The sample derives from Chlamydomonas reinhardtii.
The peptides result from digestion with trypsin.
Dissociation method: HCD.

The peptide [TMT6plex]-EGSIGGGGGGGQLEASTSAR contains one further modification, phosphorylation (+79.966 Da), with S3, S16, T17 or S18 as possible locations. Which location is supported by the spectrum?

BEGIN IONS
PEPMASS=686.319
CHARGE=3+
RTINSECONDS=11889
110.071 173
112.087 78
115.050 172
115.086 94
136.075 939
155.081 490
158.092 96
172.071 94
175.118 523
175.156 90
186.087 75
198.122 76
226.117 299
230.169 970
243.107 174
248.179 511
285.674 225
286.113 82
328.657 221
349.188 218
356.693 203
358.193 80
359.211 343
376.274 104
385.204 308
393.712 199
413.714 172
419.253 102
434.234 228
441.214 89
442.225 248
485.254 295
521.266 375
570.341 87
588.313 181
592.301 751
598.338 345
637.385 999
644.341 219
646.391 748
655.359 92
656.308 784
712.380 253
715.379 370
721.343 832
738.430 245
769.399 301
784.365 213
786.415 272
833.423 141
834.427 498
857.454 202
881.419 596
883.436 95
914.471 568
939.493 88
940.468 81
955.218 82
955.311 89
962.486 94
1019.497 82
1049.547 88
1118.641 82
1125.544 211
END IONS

Compatible with y6 at 592.301, y7 at 721.343 and y8 at 834.427: S3. Not compatible: S16. Evidence: y6 at 592.301, y7 at 721.343 and y8 at 834.427. Fits S3. Does not fit T17. The evidence from y6 at 592.301, y7 at 721.343 and y8 at 834.427 fits S3 and not S18. The modified residue is S3: [TMT6plex]-EGS[Phospho]IGGGGGGGQLEASTSAR.

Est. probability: 99%
Fragment matches:
112.087,imm R-NH3
158.092,y1-NH3
172.071,internal-GGG
175.118,y1
230.169,whole tag
243.107,internal-GGQ
359.211,b1
434.234,y4
442.225,internal-QLEA
485.254,b3-H3PO4
521.266,y5
592.301,y6
598.338,b4-H3PO4
655.359,b5-H3PO4
712.380,b6-H3PO4
721.343,y7
769.399,b7-H3PO4
834.427,y8
883.436,b9-H3PO4
940.468,b10-H3PO4
962.486,y9
1019.497,y10
1125.544,b12-H3PO4